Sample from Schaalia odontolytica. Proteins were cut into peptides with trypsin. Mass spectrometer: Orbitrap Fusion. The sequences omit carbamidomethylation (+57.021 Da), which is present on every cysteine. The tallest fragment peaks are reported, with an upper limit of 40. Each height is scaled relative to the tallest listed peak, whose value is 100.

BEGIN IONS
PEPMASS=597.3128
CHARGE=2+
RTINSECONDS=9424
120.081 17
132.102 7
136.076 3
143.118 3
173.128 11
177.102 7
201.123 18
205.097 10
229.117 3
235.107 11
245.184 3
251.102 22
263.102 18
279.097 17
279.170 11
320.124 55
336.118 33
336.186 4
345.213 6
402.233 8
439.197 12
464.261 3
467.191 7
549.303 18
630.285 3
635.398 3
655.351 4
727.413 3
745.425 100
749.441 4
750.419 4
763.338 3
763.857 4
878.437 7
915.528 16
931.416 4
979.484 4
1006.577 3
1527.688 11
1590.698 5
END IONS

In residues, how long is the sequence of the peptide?
11 residues.

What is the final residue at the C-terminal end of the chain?
Lysine, K.

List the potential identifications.
DYGIPVFGPTK - 99%

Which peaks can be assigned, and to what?
Imm-F 120.081 | Imm-Y 136.076 | int(FG-CO) 177.102 | int(FG) 205.097 | a2 251.102 | b2 279.097 | b3 336.118 | y3 345.213 | y4 402.233 | y5 549.303 | y7-H2O 727.413 | y7 745.425 | y9 915.528

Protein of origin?
Phosphoribosylamine--glycine ligase (purD, A0A2I1HYC0), residues 87 to 97.

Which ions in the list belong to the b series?
b2 and b3.